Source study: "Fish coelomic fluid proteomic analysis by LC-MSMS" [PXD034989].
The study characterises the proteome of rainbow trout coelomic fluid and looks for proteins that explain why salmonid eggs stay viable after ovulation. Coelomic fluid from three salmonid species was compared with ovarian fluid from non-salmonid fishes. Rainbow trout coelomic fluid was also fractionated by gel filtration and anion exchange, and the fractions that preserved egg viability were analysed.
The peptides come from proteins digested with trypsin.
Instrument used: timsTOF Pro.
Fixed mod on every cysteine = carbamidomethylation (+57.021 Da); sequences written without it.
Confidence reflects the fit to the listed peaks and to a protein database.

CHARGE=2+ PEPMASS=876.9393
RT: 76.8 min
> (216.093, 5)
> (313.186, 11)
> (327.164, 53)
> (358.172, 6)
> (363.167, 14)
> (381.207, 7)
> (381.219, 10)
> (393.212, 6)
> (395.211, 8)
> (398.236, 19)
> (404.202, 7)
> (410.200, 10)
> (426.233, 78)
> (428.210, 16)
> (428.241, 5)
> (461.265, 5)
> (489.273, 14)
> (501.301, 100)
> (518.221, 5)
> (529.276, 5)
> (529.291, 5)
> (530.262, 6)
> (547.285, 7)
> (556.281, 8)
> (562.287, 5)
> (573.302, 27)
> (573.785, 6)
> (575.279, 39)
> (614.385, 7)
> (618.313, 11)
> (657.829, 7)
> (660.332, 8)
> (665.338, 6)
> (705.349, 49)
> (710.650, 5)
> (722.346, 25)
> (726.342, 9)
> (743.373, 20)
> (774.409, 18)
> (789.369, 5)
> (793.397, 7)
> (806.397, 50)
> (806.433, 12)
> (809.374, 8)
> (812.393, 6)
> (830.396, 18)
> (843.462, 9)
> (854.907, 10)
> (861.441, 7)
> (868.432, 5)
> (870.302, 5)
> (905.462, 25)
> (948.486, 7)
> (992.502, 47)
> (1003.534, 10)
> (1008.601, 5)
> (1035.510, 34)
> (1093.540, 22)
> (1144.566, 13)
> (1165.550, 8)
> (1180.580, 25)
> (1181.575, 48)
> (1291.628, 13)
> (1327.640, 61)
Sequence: (ac)-AVNVFSTSVTSENLSR (0.99)
Elemental formula: C74H121N21O28 | Mass error: -2.8 ppm | Matched intensity: 51% | Cleavages seen: 10 of 15 | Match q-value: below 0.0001 | Precursor neutral mass: 1751.864 Da
Ion assignments:
313.186 internal-VNV
327.164 b3
398.236 a4
426.233 b4
489.273 y4
547.285 y10^2
556.281 b5-NH3
573.302 b5
618.313 y5
660.332 b6
705.349 y6
743.373 b7-H2O
789.369 y7-NH3
806.397 y7
830.396 b8-H2O
868.432 prec-NH3^2
905.462 y8
992.502 y9
1093.540 y10
1180.580 y11
1327.640 y12